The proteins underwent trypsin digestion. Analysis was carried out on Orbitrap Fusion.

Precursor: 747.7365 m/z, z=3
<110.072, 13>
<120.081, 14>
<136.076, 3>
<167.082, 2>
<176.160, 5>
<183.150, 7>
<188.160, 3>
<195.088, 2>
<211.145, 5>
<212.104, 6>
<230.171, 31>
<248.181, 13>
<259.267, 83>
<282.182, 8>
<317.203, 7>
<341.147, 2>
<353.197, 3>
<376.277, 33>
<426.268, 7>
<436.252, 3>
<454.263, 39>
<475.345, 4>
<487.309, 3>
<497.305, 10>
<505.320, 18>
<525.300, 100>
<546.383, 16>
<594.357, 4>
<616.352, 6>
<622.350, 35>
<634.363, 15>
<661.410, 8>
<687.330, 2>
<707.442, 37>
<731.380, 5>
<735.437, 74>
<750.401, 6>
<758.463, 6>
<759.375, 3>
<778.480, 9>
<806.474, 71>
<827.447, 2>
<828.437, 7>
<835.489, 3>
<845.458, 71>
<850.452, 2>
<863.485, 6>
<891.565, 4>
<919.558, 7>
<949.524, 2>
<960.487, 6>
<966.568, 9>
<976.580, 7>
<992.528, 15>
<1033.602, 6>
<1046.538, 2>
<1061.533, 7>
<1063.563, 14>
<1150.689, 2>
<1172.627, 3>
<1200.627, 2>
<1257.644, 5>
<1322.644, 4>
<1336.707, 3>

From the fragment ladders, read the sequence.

The precursor appears at m/z 747.7365 with charge 3+; its neutral mass is 2240.188 Da.

y series read C-terminus first; origin at water plus a proton (19.018):
y1 376.277: +357.259 = K(+229.16)
y2 505.320: +129.043 = E
y3 634.363: +129.043 = E
y5 845.458: +211.095 = a gap that fits N + P (order open)
y6 960.487: +115.029 = D
y7 1061.533: +101.046 = T
y ion 1322.644: +261.111 = a gap that fits F + N (order open)
MH+ exceeds the last y ion by 918.55, corresponding to residues left unassigned

b series, reading in from the N-terminus, initial value a proton (1.007):
b1 317.203: +316.196 = S with the terminal +229.16
b2 454.263: +137.060 = H
b3 525.300: +71.037 = A
b4 622.350: +97.050 = P
b5 735.437: +113.087 = L/I
b6 806.474: +71.037 = A
b7 919.558: +113.084 = L/I
b8 976.580: +57.022 = G
b9 1033.602: +57.022 = G

Between the cleavages of b 1033.602 and y 1061.533, by the precursor mass: 147.07 = F

Together the steps give (+229.16)-SHAPLALGGFTD(211.095 Da)EEK(+229.16), with each open stretch written as its mass. Read L as L or I.

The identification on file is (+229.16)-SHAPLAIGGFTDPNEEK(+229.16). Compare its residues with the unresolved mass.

211.095 = PN (calculated 211.096)
Total: 2240.184 Da calculated, 2240.188 Da from the precursor.

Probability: 99%
Peak annotations: 110.072 -> imm(H); 120.081 -> imm(F); 183.150 -> PL-CO internal; 211.145 -> PL internal; 212.104 -> PN internal; 230.171 -> cleaved tag; 282.182 -> APL internal; 317.203 -> b1; 341.147 -> PNE internal; 376.277 -> y1; 426.268 -> a2; 436.252 -> b2-H2O; 454.263 -> b2; 487.309 -> y2-H2O; 497.305 -> a3; 505.320 -> y2; 525.300 -> b3; 594.357 -> a4; 616.352 -> y3-H2O; 622.350 -> b4; 634.363 -> y3; 707.442 -> a5; 731.380 -> y4-NH3; 735.437 -> b5; 778.480 -> a6; 806.474 -> b6; 827.447 -> y5-H2O; 828.437 -> y5-NH3; 845.458 -> y5; 891.565 -> a7; 919.558 -> b7; 960.487 -> y6; 976.580 -> b8; 1033.602 -> b9; 1061.533 -> y7; 1322.644 -> y10